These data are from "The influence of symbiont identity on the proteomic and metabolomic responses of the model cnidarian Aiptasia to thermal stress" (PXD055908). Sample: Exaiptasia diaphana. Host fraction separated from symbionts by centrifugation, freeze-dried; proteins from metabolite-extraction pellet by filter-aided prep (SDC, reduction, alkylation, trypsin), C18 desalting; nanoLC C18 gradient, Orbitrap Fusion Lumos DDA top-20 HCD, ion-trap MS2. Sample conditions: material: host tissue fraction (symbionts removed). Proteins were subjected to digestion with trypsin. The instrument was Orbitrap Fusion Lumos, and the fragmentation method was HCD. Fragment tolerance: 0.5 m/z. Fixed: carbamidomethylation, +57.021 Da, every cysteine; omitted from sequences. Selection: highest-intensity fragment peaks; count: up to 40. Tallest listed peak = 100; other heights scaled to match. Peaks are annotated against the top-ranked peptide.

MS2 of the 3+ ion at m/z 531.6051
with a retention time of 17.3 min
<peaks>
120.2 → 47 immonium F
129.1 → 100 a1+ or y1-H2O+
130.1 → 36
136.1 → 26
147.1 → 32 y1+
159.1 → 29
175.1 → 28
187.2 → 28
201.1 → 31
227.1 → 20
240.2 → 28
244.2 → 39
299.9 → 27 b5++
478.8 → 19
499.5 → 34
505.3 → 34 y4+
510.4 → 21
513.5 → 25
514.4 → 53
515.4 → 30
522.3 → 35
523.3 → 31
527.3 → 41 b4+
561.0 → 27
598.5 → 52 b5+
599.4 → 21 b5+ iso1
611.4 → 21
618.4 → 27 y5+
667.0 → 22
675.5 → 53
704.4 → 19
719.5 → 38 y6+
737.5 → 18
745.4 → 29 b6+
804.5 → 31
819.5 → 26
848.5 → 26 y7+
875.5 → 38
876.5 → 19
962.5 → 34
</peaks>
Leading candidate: RQQNAFETLDKDK
Certainty: very high
PTMs: none; Chemical formula: C67H109N21O24; Theoretical neutral mass: 1591.7954 Da; Precursor error: -1.2 ppm; Share of listed intensity explained: 37%; Bond coverage: 7 of 12; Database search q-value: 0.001; Protein's organism: Exaiptasia diaphana; Precursor neutral mass: 1591.793 Da